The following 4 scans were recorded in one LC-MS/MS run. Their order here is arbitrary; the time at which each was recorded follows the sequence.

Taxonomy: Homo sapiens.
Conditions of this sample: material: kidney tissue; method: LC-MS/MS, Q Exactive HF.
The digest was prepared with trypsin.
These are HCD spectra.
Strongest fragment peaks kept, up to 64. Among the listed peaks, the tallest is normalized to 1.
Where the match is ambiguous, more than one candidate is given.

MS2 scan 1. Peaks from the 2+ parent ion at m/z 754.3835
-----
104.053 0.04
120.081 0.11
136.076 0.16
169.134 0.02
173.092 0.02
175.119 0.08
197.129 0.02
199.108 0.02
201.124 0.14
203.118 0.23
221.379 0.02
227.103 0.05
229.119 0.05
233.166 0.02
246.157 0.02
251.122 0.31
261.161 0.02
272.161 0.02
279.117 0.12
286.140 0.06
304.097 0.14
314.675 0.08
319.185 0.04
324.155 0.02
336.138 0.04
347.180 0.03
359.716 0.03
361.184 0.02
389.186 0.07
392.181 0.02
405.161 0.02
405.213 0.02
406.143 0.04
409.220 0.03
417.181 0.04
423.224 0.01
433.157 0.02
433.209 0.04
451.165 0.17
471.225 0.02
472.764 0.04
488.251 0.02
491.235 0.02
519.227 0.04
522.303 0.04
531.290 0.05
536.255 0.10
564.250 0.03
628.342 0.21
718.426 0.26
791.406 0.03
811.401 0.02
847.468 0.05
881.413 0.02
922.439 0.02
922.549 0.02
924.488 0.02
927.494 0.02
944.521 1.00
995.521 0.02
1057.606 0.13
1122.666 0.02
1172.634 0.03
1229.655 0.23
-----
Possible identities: {"FMGDLPEPVLYAR": "high"}
Explained peaks:
-----
104.053 0.04 "Imm-M"
120.081 0.11 "Imm-F"
136.076 0.16 "Imm-Y"
169.134 0.02 "internal PV-28"
173.092 0.02 "unassigned"
175.119 0.08 "y1"
197.129 0.02 "internal PV"
199.108 0.02 "internal PE-28"
201.124 0.14 "internal DL-28"
203.118 0.23 "unassigned"
221.379 0.02 "unassigned"
227.103 0.05 "internal PE"
229.119 0.05 "internal DL"
233.166 0.02 "unassigned"
246.157 0.02 "y2"
251.122 0.31 "a2"
261.161 0.02 "unassigned"
272.161 0.02 "unassigned"
279.117 0.12 "b2"
286.140 0.06 "internal GDL"
304.097 0.14 "internal MGD"
314.675 0.08 "unassigned"
319.185 0.04 "unassigned"
324.155 0.02 "internal PEP"
336.138 0.04 "b3"
347.180 0.03 "unassigned"
359.716 0.03 "y6^2"
361.184 0.02 "unassigned"
389.186 0.07 "unassigned"
392.181 0.02 "unassigned"
405.161 0.02 "unassigned"
405.213 0.02 "unassigned"
406.143 0.04 "unassigned"
409.220 0.03 "y3"
417.181 0.04 "internal MGDL"
423.224 0.01 "internal PEPV"
433.157 0.02 "b4-18"
433.209 0.04 "unassigned"
451.165 0.17 "b4"
471.225 0.02 "unassigned"
472.764 0.04 "y8^2"
488.251 0.02 "unassigned"
491.235 0.02 "unassigned"
519.227 0.04 "unassigned"
522.303 0.04 "y4"
531.290 0.05 "unassigned"
536.255 0.10 "a5"
564.250 0.03 "b5"
628.342 0.21 "unassigned"
718.426 0.26 "y6"
791.406 0.03 "unassigned"
811.401 0.02 "unassigned"
847.468 0.05 "y7"
881.413 0.02 "unassigned"
922.439 0.02 "unassigned"
922.549 0.02 "unassigned"
924.488 0.02 "unassigned"
927.494 0.02 "y8-17"
944.521 1.00 "y8"
995.521 0.02 "unassigned"
1057.606 0.13 "y9"
1122.666 0.02 "unassigned"
1172.634 0.03 "y10"
1229.655 0.23 "y11"
-----
Recorded at 75.9 min

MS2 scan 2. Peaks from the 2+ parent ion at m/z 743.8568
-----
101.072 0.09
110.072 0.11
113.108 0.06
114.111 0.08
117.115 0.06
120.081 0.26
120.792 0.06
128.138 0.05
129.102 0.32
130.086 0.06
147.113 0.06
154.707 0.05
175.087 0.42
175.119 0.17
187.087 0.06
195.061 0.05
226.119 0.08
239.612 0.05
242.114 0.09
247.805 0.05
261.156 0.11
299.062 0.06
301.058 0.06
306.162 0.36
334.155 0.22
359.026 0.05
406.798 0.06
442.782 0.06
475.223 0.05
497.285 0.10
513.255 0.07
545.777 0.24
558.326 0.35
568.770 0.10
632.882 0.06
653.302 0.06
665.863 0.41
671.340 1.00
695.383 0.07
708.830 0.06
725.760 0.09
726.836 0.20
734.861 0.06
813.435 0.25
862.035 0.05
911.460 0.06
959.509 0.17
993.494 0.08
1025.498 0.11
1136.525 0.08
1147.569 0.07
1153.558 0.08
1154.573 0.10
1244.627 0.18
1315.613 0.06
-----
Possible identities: {"FWQNSEHPSINK": "high"}
Explained peaks:
-----
101.072 0.09 "Imm-Q"
110.072 0.11 "Imm-H"
113.108 0.06 "unassigned"
114.111 0.08 "unassigned"
117.115 0.06 "unassigned"
120.081 0.26 "Imm-F"
120.792 0.06 "unassigned"
128.138 0.05 "unassigned"
129.102 0.32 "y1-18"
130.086 0.06 "y1-17"
147.113 0.06 "y1"
154.707 0.05 "unassigned"
175.087 0.42 "unassigned"
175.119 0.17 "unassigned"
187.087 0.06 "unassigned"
195.061 0.05 "unassigned"
226.119 0.08 "unassigned"
239.612 0.05 "unassigned"
242.114 0.09 "unassigned"
247.805 0.05 "unassigned"
261.156 0.11 "y2"
299.062 0.06 "unassigned"
301.058 0.06 "unassigned"
306.162 0.36 "a2"
334.155 0.22 "b2"
359.026 0.05 "unassigned"
406.798 0.06 "unassigned"
442.782 0.06 "unassigned"
475.223 0.05 "unassigned"
497.285 0.10 "unassigned"
513.255 0.07 "y9^2"
545.777 0.24 "unassigned"
558.326 0.35 "y5"
568.770 0.10 "y10-17^2"
632.882 0.06 "unassigned"
653.302 0.06 "unassigned"
665.863 0.41 "unassigned"
671.340 1.00 "unassigned"
695.383 0.07 "y6"
708.830 0.06 "unassigned"
725.760 0.09 "unassigned"
726.836 0.20 "unassigned"
734.861 0.06 "unassigned"
813.435 0.25 "unassigned"
862.035 0.05 "unassigned"
911.460 0.06 "y8"
959.509 0.17 "unassigned"
993.494 0.08 "unassigned"
1025.498 0.11 "y9"
1136.525 0.08 "y10-17"
1147.569 0.07 "unassigned"
1153.558 0.08 "y10"
1154.573 0.10 "unassigned"
1244.627 0.18 "unassigned"
1315.613 0.06 "unassigned"
-----
Recorded at 37.0 min

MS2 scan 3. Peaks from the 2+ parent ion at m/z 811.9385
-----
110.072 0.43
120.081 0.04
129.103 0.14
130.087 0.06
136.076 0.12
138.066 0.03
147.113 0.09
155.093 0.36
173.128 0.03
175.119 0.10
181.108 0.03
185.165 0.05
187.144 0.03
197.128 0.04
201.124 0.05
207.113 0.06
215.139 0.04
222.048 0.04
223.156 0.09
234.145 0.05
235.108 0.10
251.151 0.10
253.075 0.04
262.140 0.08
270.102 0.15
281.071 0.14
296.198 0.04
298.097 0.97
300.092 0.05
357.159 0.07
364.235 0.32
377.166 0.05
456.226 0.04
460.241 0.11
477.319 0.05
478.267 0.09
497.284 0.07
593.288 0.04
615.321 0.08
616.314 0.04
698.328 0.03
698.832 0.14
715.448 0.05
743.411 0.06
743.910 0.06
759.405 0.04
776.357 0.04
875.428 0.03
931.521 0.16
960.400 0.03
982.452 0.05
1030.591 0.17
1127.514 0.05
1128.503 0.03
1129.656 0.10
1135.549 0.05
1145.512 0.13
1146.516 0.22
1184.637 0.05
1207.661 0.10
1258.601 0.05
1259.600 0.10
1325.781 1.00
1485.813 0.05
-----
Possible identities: {"HC(cam)PVVVSEATIVGVR": "high"}
Explained peaks:
-----
110.072 0.43 "Imm-H"
120.081 0.04 "unassigned"
129.103 0.14 "unassigned"
130.087 0.06 "unassigned"
136.076 0.12 "unassigned"
138.066 0.03 "unassigned"
147.113 0.09 "unassigned"
155.093 0.36 "unassigned"
173.128 0.03 "unassigned"
175.119 0.10 "y1"
181.108 0.03 "unassigned"
185.165 0.05 "unassigned"
187.144 0.03 "internal TI-28"
197.128 0.04 "internal PV"
201.124 0.05 "unassigned"
207.113 0.06 "unassigned"
215.139 0.04 "internal TI"
222.048 0.04 "unassigned"
223.156 0.09 "unassigned"
234.145 0.05 "unassigned"
235.108 0.10 "unassigned"
251.151 0.10 "unassigned"
253.075 0.04 "unassigned"
262.140 0.08 "unassigned"
270.102 0.15 "a2"
281.071 0.14 "unassigned"
296.198 0.04 "internal PVV"
298.097 0.97 "b2"
300.092 0.05 "unassigned"
357.159 0.07 "internal C(cam)PV"
364.235 0.32 "unassigned"
377.166 0.05 "unassigned"
456.226 0.04 "internal C(cam)PVV"
460.241 0.11 "unassigned"
477.319 0.05 "unassigned"
478.267 0.09 "unassigned"
497.284 0.07 "unassigned"
593.288 0.04 "b5"
615.321 0.08 "unassigned"
616.314 0.04 "unassigned"
698.328 0.03 "unassigned"
698.832 0.14 "unassigned"
715.448 0.05 "y7"
743.411 0.06 "y14^2"
743.910 0.06 "y14^2+i"
759.405 0.04 "unassigned"
776.357 0.04 "unassigned"
875.428 0.03 "unassigned"
931.521 0.16 "y9"
960.400 0.03 "unassigned"
982.452 0.05 "unassigned"
1030.591 0.17 "y10"
1127.514 0.05 "unassigned"
1128.503 0.03 "unassigned"
1129.656 0.10 "y11"
1135.549 0.05 "unassigned"
1145.512 0.13 "unassigned"
1146.516 0.22 "unassigned"
1184.637 0.05 "unassigned"
1207.661 0.10 "unassigned"
1258.601 0.05 "unassigned"
1259.600 0.10 "unassigned"
1325.781 1.00 "y13"
1485.813 0.05 "y14"
-----
Recorded at 52.1 min

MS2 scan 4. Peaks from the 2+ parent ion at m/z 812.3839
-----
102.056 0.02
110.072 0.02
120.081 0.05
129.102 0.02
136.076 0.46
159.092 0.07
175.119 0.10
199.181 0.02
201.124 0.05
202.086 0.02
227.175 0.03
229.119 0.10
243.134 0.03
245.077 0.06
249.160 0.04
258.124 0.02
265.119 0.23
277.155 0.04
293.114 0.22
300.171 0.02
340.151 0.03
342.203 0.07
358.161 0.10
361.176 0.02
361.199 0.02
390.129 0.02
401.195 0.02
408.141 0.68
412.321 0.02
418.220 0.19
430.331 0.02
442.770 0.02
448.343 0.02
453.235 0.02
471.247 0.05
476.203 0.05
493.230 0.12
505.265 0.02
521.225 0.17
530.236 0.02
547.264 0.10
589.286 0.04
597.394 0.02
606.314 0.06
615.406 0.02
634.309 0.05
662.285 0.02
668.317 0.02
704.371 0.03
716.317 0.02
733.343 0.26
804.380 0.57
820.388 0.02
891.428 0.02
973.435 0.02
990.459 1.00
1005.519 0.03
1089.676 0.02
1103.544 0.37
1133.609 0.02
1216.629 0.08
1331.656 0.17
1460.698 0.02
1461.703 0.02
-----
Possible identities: {"YEDLLWAWEGWR": "high"}
Explained peaks:
-----
102.056 0.02 "Imm-E"
110.072 0.02 "unassigned"
120.081 0.05 "unassigned"
129.102 0.02 "unassigned"
136.076 0.46 "Imm-Y"
159.092 0.07 "Imm-W"
175.119 0.10 "y1"
199.181 0.02 "internal LL-28"
201.124 0.05 "internal DL-28"
202.086 0.02 "unassigned"
227.175 0.03 "internal LL"
229.119 0.10 "internal DL"
243.134 0.03 "unassigned"
245.077 0.06 "internal ED"
249.160 0.04 "unassigned"
258.124 0.02 "internal WA"
265.119 0.23 "a2"
277.155 0.04 "unassigned"
293.114 0.22 "b2"
300.171 0.02 "internal LW"
340.151 0.03 "internal EDL-18"
342.203 0.07 "internal DLL"
358.161 0.10 "internal EDL"
361.176 0.02 "unassigned"
361.199 0.02 "y2"
390.129 0.02 "b3-18"
401.195 0.02 "y3-17"
408.141 0.68 "b3"
412.321 0.02 "unassigned"
418.220 0.19 "y3"
430.331 0.02 "unassigned"
442.770 0.02 "unassigned"
448.343 0.02 "unassigned"
453.235 0.02 "unassigned"
471.247 0.05 "internal EDLL"
476.203 0.05 "unassigned"
493.230 0.12 "a4"
505.265 0.02 "unassigned"
521.225 0.17 "b4"
530.236 0.02 "y4-17"
547.264 0.10 "y4"
589.286 0.04 "unassigned"
597.394 0.02 "unassigned"
606.314 0.06 "a5"
615.406 0.02 "unassigned"
634.309 0.05 "b5"
662.285 0.02 "unassigned"
668.317 0.02 "unassigned"
704.371 0.03 "unassigned"
716.317 0.02 "y5-17"
733.343 0.26 "y5"
804.380 0.57 "y6"
820.388 0.02 "b6"
891.428 0.02 "b7"
973.435 0.02 "y7-17"
990.459 1.00 "y7"
1005.519 0.03 "unassigned"
1089.676 0.02 "unassigned"
1103.544 0.37 "y8"
1133.609 0.02 "unassigned"
1216.629 0.08 "y9"
1331.656 0.17 "y10"
1460.698 0.02 "y11"
1461.703 0.02 "y11+i"
-----
Recorded at 103.9 min